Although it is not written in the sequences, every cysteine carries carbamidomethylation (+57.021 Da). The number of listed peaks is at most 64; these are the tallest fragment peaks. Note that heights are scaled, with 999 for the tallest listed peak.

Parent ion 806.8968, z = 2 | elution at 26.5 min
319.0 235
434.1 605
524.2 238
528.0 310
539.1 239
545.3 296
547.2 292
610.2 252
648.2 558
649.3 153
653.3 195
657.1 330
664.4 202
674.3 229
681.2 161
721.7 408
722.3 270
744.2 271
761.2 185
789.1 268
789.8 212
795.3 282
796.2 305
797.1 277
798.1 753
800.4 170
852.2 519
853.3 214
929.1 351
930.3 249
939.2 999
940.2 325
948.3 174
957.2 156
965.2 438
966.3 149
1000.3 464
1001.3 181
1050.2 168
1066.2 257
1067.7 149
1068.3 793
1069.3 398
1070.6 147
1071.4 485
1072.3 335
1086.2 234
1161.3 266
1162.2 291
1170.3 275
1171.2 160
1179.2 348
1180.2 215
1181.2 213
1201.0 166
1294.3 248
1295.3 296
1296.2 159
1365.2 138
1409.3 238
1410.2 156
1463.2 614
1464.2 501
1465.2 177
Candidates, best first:
#1 GIFNLESGFTIDDGK | 99%
Mods: none
Elemental formula: C72H109N17O25
Neutral mass: 1611.779 Da
Fragment ions:
319.0 235 y3
434.1 605 y4
524.2 238 n/a
528.0 310 b5-NH3
539.1 239 n/a
545.3 296 b5
547.2 292 y5
610.2 252 n/a
648.2 558 y6
649.3 153 y6 iso1
653.3 195 n/a
657.1 330 b6-NH3
664.4 202 n/a
674.3 229 b6
681.2 161 n/a
721.7 408 y13^2+
722.3 270 n/a
744.2 271 b7-NH3
761.2 185 b7
789.1 268 n/a
789.8 212 n/a
795.3 282 y7
796.2 305 n/a
797.1 277 n/a
798.1 753 precursor-H2O^2+
800.4 170 b8-H2O
852.2 519 y8
853.3 214 y8 iso1
929.1 351 n/a
930.3 249 n/a
939.2 999 y9
940.2 325 y9 iso1
948.3 174 b9-NH3
957.2 156 n/a
965.2 438 b9
966.3 149 b9 iso1
1000.3 464 n/a
1001.3 181 n/a
1050.2 168 y10-H2O
1066.2 257 b10
1067.7 149 n/a
1068.3 793 y10
1069.3 398 y10 iso1
1070.6 147 n/a
1071.4 485 n/a
1072.3 335 n/a
1086.2 234 n/a
1161.3 266 n/a
1162.2 291 n/a
1170.3 275 n/a
1171.2 160 n/a
1179.2 348 n/a
1180.2 215 n/a
1181.2 213 n/a
1201.0 166 n/a
1294.3 248 n/a
1295.3 296 y12
1296.2 159 y12 iso1
1365.2 138 n/a
1409.3 238 n/a
1410.2 156 n/a
1463.2 614 n/a
1464.2 501 n/a
1465.2 177 n/a

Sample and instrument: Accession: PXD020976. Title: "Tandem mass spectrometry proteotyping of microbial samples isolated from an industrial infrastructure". Cleaved with trypsin. Analysis was carried out on LTQ Orbitrap. The fragment scans are low resolution (about ±0.5 m/z).